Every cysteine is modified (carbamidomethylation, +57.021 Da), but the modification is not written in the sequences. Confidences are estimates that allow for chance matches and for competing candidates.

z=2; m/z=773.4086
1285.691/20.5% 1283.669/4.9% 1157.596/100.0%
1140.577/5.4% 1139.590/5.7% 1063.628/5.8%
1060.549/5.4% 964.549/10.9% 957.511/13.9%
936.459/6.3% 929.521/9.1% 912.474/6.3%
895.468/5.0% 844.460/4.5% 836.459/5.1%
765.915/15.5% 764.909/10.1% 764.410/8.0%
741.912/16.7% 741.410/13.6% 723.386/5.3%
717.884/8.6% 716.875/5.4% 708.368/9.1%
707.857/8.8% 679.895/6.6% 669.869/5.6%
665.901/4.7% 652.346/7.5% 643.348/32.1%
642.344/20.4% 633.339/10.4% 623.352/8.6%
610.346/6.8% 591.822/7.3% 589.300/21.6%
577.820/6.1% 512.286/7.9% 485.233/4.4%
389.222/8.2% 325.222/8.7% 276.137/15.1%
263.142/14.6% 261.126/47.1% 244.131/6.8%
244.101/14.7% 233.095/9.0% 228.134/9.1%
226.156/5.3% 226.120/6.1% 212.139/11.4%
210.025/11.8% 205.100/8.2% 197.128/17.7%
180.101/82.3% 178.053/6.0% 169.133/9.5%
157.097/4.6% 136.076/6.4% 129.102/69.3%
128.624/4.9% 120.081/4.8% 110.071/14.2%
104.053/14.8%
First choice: LM(ox)KPSERVPGATML
Conf.: 99%
Modifications: oxidation on M2
Calculated mass: 1544.8055 Da
Mass error: -1.8 ppm
Matched intensity: 56%
Protein match: Methylmalonate-semialdehyde/malonate-semialdehyde dehydrogenase [acylating], mitochondrial (ALDH6A1, Q02252)
Taxon: Homo sapiens
Observed mass: 1544.803 Da
Ion assignments:
M immonium	104.053
b2-64	197.128
int. TM-28	205.100
int. PGA	226.120
int. KP	226.156
int. TM	233.095
b2	261.126
y2	263.142
int. M(ox)K	276.137
b3-64	325.222
b3	389.222
y6	589.300
b11^2	591.822
b12-18^2	633.339
b12^2	642.344
y12^2	643.348
b13^2	707.857
y13-17^2	708.368
y13^2	716.875
precursor-64^2	741.410
precursor-64^2 iso1	741.912
precursor-18^2	764.410
precursor-17^2	764.909
y8	844.460
a8	929.521
b8	957.511
y10	1060.549
y11-18	1139.590
y11-17	1140.577
y11	1157.596
b12	1283.669
y12	1285.691

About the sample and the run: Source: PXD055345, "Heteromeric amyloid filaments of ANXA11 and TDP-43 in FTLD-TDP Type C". This sample is of Homo sapiens origin. The sample: material: prefrontal cortex, sarkosyl-insoluble filament extract; clinical group: FTLD-TDP type C; extract: sarkosyl-insoluble, chymotrypsin digest; fraction: 4. Digestion was done with chymotrypsin. These are HCD spectra acquired on Q Exactive Plus.